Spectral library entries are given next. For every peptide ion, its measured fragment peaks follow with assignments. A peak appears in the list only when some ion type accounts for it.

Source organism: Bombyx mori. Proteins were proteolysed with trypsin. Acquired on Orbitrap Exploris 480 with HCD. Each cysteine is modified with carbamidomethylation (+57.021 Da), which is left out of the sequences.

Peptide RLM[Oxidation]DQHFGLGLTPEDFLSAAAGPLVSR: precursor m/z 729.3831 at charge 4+
(230.115, 51) "int(SAA)";
(262.153, 92) "y2";
(268.166, 45) "int(GPL)";
(286.184, 66) "y5(2+)";
(342.132, 615) "int(PED)";
(361.221, 74) "y3";
(367.238, 84) "int(GPLV)";
(399.191, 44) "b6(2+)";
(443.183, 85) "int(TPED)";
(474.306, 43) "y4";
(489.205, 103) "int(PEDF)";
(501.239, 69) "b8(2+)";
(532.260, 162) "b4";
(557.780, 54) "b9(2+)";
(571.362, 360) "y5";
(586.292, 180) "b10(2+)";
(628.382, 1000) "y6";
(642.835, 173) "b11(2+)";
(684.351, 171) "b12-18(2+)";
(693.356, 376) "b12(2+)";
(699.421, 621) "y7";
(770.457, 518) "y8";
(797.382, 111) "b6";
(841.495, 232) "y9";
(854.917, 54) "b15-18(2+)";
(863.920, 462) "b15(2+)";
(928.529, 493) "y10";
(937.462, 131) "b16(2+)";
(1284.662, 45) "b11";
(1385.716, 85) "b12"
Certainty: very high, 99%

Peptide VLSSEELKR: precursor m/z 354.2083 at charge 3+
(112.088, 93) "Imm-R-17";
(158.094, 125) "y1-17";
(175.120, 1000) "y1";
(185.166, 841) "a2";
(213.161, 163) "b2";
(303.215, 244) "y2";
(328.692, 195) "y5-18(2+)";
(381.214, 412) "y6(2+)";
(416.300, 390) "y3";
(424.730, 435) "y7(2+)";
(545.345, 639) "y4";
(656.375, 108) "y5-18";
(674.388, 669) "y5";
(761.419, 616) "y6";
(848.454, 584) "y7"
Certainty: very high, 99%

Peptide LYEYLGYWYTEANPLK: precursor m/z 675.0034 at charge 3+
(159.093, 1000) "Imm-W";
(249.161, 171) "a2";
(277.157, 85) "b2";
(357.251, 211) "y3";
(388.188, 37) "b3-18";
(406.201, 75) "b3";
(542.332, 115) "y5";
(671.384, 79) "y6";
(772.427, 229) "y7";
(935.488, 125) "y8";
(1121.581, 41) "y9"
Certainty: very high, 99%

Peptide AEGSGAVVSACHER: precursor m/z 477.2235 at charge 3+
(158.094, 459) "y1-17";
(173.093, 1000) "a2";
(175.120, 648) "y1";
(184.073, 162) "int(GSG-18)";
(201.088, 411) "b2";
(202.086, 101) "int(GSG)";
(216.100, 123) "int(SGA)";
(228.136, 112) "int(GAV)";
(240.137, 68) "int(VSA-18)";
(258.148, 62) "int(VSA)";
(273.120, 401) "int(GSGA)";
(304.165, 85) "y2";
(380.170, 116) "y6(2+)";
(384.157, 84) "b5-18";
(429.701, 164) "y7(2+)";
(441.224, 131) "y3";
(601.256, 158) "y4";
(672.295, 264) "y5";
(742.305, 68) "y6-17";
(759.325, 995) "y6";
(840.379, 254) "y7-18";
(858.396, 745) "y7";
(957.459, 310) "y8"
Certainty: very high, 99%